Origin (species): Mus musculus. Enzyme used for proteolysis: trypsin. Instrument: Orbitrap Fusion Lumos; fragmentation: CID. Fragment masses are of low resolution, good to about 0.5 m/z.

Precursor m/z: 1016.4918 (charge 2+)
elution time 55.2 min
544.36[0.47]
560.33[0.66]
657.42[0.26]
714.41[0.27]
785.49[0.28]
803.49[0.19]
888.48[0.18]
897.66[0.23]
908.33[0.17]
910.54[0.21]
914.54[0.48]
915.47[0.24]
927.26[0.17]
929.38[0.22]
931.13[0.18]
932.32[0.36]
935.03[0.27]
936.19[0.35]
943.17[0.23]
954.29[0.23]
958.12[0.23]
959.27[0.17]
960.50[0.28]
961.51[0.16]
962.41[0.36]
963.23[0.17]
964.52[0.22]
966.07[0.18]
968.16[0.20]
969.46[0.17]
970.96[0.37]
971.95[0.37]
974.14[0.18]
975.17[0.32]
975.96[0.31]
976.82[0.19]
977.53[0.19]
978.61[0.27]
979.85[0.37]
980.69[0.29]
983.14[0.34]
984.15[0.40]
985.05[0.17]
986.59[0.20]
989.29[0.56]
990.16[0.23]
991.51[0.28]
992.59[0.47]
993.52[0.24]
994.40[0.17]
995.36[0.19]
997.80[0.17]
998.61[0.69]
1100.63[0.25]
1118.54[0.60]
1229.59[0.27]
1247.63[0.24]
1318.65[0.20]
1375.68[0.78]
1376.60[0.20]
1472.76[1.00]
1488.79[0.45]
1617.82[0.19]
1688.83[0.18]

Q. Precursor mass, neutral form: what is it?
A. Evaluating 2 × (m/z − 1.00728) gives 2030.969 Da.

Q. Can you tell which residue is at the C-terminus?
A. Residue: arginine (R).

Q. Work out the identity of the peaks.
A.
- b12, 1472.76
- y13, 1375.68
- y5, 560.33
- y10, 1118.54
- b7, 914.54
- b3, 544.36
- y14, 1488.79
- y8, 932.32
- b6, 785.49
- b5, 714.41
- b10 or y11-H2O, 1229.59
- b4, 657.42
- b9, 1100.63
- y11, 1247.63
- b7-NH3, 897.66
- y12, 1318.65
- y13 13C, 1376.60
- y7, 803.49
- y15, 1617.82
- y16, 1688.83

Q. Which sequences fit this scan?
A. [TMT6plex]-NAELGAEGEEQDSVAQR
Match probability: 0.99

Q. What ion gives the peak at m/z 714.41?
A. At m/z 714.41 the ion is b5, which denotes the first 5 residues (NAELG), charge 1+.

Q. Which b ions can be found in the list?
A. b3, b4, b5, b6, b7, b9 and b12.

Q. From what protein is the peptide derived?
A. G-protein coupled receptor-associated sorting protein 2 (Gprasp2, Q8BUY8), residues 520 to 536.